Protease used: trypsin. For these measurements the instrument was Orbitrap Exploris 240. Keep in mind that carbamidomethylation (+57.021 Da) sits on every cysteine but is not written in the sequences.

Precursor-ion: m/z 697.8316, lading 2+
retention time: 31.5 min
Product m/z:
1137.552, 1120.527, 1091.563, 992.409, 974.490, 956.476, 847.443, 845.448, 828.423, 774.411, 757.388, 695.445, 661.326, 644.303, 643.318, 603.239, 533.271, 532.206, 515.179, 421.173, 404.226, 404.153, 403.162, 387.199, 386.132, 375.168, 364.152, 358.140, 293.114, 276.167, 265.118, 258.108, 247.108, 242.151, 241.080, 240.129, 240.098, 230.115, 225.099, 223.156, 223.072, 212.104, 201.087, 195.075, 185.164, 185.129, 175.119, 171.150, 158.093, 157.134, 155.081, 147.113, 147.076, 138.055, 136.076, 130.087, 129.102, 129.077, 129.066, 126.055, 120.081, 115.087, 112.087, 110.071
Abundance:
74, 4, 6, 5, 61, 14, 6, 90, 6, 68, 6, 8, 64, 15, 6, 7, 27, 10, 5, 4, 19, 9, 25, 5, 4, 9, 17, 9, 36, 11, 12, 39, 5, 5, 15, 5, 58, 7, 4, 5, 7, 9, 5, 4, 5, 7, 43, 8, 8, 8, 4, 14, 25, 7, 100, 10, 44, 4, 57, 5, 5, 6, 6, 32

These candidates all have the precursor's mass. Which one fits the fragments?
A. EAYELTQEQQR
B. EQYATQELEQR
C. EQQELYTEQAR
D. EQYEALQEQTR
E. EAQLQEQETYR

The answer is D.

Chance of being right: 99%
Fragment matches: 136.076 is imm. Y | 845.448 is y7 | 1137.552 is y9 | 774.411 is y6 | 661.326 is y5 | 974.490 is y8 | 240.098 is b2-H2O | 175.119 is y1 | 258.108 is b2 | 293.114 is int(YE) | 533.271 is y4 | 403.162 is b3-H2O | 404.226 is y3 | 364.152 is int(YEA) | 644.303 is y5-NH3 | 241.080 is b2-NH3 | 956.476 is y8-H2O | 265.118 is int(YE-CO) | 276.167 is y2 | 532.206 is b4-H2O | 157.134 is int(AL-CO) | 158.093 is y1-NH3 | 230.115 is a2 | 185.129 is int(AL) | 603.239 is b5-H2O | 757.388 is y6-NH3 | 643.318 is y5-H2O | 828.423 is y7-NH3 | 112.087 is imm. R-NH3 | 242.151 is int(LQ) | 201.087 is int(EA) | 387.199 is y3-NH3 | 421.173 is b3 | 1120.527 is y9-NH3